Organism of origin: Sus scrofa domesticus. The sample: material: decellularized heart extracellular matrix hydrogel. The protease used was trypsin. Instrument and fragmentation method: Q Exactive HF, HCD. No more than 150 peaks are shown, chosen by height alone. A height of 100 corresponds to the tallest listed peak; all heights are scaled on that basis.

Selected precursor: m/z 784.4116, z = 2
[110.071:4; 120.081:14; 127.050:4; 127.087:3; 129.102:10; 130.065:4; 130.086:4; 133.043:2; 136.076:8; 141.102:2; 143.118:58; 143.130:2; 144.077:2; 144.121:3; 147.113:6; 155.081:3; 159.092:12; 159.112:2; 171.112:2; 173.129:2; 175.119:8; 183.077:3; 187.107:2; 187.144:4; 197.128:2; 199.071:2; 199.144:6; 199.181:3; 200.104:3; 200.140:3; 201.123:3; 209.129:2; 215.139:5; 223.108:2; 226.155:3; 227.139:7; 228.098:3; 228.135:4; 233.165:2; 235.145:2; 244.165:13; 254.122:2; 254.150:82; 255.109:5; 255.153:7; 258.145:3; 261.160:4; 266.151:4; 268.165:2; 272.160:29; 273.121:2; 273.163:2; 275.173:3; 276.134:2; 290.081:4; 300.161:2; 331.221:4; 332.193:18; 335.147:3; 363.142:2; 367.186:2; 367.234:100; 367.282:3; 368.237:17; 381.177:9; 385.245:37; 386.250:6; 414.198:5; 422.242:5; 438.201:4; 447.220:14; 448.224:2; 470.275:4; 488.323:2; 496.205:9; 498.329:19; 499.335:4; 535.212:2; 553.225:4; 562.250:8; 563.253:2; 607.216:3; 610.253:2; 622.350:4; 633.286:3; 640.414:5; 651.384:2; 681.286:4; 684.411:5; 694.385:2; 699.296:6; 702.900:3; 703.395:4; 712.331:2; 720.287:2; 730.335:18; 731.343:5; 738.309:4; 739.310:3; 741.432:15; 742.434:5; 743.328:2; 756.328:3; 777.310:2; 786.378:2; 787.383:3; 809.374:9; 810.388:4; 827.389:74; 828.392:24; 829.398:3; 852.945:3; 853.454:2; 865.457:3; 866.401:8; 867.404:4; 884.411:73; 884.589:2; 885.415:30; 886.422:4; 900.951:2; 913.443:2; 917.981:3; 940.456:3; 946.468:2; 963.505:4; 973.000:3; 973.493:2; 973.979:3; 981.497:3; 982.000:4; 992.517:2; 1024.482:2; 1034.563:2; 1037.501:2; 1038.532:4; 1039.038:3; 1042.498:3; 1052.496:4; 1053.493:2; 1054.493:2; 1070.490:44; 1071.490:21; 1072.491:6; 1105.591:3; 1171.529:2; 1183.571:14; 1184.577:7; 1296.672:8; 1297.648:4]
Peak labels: {"147.113": "y_1", "275.173": "y_3", "332.193": "y_4", "447.220": "y_5", "562.250": "y_6", "633.286": "y_7", "730.335": "y_8", "827.389": "y_9", "414.198": "y_9++", "884.411": "y_10", "1070.490": "y_11", "1183.571": "y_12", "1296.672": "y_13", "171.112": "b_1", "272.160": "b_2", "385.245": "b_3", "498.329": "b_4", "684.411": "b_5", "741.432": "b_6", "129.102": "y_1-H2O", "130.086": "y_1-NH3", "200.140": "y_2-H2O", "201.123": "y_2-NH3", "258.145": "y_3-NH3", "712.331": "y_8-H2O", "809.374": "y_9-H2O", "866.401": "y_10-H2O", "254.150": "b_2-H2O", "367.234": "b_3-H2O", "143.118": "a_1", "244.165": "a_2", "127.087": "int. GP-CO", "155.081": "int. GP", "187.144": "int. TL-CO", "197.128": "int. TL-H2O", "215.139": "int. TL", "266.151": "int. PPA", "381.177": "int. PPAD", "470.275": "int. LLWG", "496.205": "int. PPADD", "553.225": "int. PPADDG", "159.092": "immonium W", "144.121": "a_1 isotope", "255.153": "b_2-H2O isotope", "273.163": "b_2 isotope", "368.237": "b_3-H2O isotope", "386.250": "b_3 isotope", "448.224": "y_5 isotope", "499.335": "b_4 isotope", "563.253": "y_6 isotope", "731.343": "y_8 isotope", "742.434": "b_6 isotope", "828.392": "y_9 isotope", "829.398": "y_9 2nd isotope", "867.404": "y_10-H2O isotope", "885.415": "y_10 isotope", "886.422": "y_10 2nd isotope", "1071.490": "y_11 isotope", "1072.491": "y_11 2nd isotope", "1184.577": "y_12 isotope"}
Ranked matches:
* (+57.02)-ITLLWGPPADDGGAK | 0.75
Observed mass: 1566.809 Da